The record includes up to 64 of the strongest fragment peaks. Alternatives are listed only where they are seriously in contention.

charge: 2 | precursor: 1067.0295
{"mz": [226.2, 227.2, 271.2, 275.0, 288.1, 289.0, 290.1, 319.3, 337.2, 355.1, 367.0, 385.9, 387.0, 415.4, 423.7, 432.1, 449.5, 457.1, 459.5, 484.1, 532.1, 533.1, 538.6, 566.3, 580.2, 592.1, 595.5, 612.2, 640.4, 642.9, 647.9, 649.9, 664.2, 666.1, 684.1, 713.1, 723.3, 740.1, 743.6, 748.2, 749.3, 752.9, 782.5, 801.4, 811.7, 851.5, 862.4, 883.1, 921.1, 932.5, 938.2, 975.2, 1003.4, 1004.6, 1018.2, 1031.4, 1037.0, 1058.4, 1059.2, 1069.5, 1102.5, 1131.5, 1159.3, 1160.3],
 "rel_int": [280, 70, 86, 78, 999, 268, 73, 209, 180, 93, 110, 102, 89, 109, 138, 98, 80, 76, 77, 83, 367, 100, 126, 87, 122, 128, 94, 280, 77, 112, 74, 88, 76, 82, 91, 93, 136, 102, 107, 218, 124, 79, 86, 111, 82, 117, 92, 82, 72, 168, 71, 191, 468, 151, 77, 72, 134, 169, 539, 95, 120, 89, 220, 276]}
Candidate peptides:
* KPEQEQAYGVAAITDEDLR: very high, 99%
PTMs: none
Chemical formula: C91H145N25O34
Precursor error: +2.8 ppm
Share of listed intensity explained: 36%
Species: Bacillus subtilis
Observed mass: 2132.044 Da
Order not shown by the fragments: K1-E3, Q4-E5, A7-Y8, A12-I13, T14-D15, E16-D17, L18-R19
What each peak is: 288.1 = y2+, 355.1 = b3+, 532.1 = y4+, 533.1 = y4+ isotope, 580.2 = y11++, 612.2 = b5+, 723.3 = b6-NH3+, 740.1 = b6+, 748.2 = y6+, 749.3 = y6+ isotope, 801.4 = b15++, 932.5 = y8+, 1003.4 = y9+, 1031.4 = b9+, 1102.5 = y10+

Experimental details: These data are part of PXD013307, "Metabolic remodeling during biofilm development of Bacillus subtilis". The sample was prepared from Bacillus subtilis subsp. subtilis NCIB 3610 = ATCC 6051 = DSM 10. The sample: strain: NCIB 3610; material: pellicle biofilm cells; time: 28 h. Protein cleavage by trypsin. How were the ions fragmented? By HCD. Fragments were measured at unit resolution, so match them within 0.5 m/z.